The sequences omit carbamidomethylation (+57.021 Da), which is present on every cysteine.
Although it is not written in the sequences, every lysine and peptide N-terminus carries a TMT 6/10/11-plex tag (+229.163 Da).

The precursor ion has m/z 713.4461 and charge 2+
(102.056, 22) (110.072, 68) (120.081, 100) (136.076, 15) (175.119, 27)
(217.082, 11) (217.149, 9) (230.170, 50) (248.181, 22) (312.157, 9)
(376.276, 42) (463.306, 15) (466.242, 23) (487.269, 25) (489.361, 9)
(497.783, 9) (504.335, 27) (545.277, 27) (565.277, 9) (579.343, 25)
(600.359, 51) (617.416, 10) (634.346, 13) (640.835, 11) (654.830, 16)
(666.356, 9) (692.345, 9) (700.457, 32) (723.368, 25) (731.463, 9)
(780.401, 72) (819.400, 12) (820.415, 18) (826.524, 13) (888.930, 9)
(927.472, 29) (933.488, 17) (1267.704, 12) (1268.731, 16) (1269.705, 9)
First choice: AADLLLHSK (0.98)
PTMs: only the fixed ones
Calculated mass: 1424.8757 Da
Matched intensity: 28%
From protein: Sortilin-related receptor (Sorl1, P0DSP1)
Protein positions: 206-214
Residues whose order the peaks leave open: A1-D3
Peak annotations:
- 376.276: y1
- 463.306: y2
- 487.269: b3
- 600.359: b4
- 826.524: b6
- 110.072: imm H
- 230.170: whole tag

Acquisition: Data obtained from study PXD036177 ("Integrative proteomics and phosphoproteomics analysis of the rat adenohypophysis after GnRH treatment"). The analysed material came from Rattus norvegicus. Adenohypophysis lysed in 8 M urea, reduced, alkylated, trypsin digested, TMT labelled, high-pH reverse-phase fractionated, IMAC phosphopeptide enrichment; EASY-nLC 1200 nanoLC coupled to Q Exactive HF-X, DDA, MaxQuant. Sample conditions: material: adenohypophysis; multiplexed conditions: negative control and GnRH (gonadorelin) treated. Proteins were cut into peptides with trypsin. The data were collected using HCD fragmentation.